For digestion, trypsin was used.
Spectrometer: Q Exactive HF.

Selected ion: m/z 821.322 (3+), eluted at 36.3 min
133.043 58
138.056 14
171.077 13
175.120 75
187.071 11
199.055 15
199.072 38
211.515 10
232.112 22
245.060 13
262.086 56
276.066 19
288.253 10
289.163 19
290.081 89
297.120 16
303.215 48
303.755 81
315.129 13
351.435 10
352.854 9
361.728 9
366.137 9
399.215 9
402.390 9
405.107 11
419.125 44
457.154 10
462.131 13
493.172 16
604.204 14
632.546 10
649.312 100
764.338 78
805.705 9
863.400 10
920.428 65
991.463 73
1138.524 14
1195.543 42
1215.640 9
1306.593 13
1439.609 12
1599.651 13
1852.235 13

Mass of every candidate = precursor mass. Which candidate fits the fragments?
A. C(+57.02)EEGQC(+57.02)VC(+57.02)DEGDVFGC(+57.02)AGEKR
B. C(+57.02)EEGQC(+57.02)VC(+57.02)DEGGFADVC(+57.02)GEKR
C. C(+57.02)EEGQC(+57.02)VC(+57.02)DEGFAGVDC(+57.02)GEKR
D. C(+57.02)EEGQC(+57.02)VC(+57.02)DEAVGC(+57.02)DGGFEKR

C

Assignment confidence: confident
Peaks accounted for:
175.120 → y1
303.215 → y2
649.312 → y5
764.338 → y6
863.400 → y7
920.428 → y8
991.463 → y9
1138.524 → y10
1195.543 → y11
1439.609 → y13
1599.651 → y14
290.081 → b2
419.125 → b3
604.204 → b5
1306.593 → y12-H2O
133.043 → a1
262.086 → a2
187.071 → internal EG
276.066 → internal C(+57.02)D
297.120 → internal EGQ-H2O
315.129 → internal EGQ
405.107 → internal C(+57.02)DE
462.131 → internal C(+57.02)DEG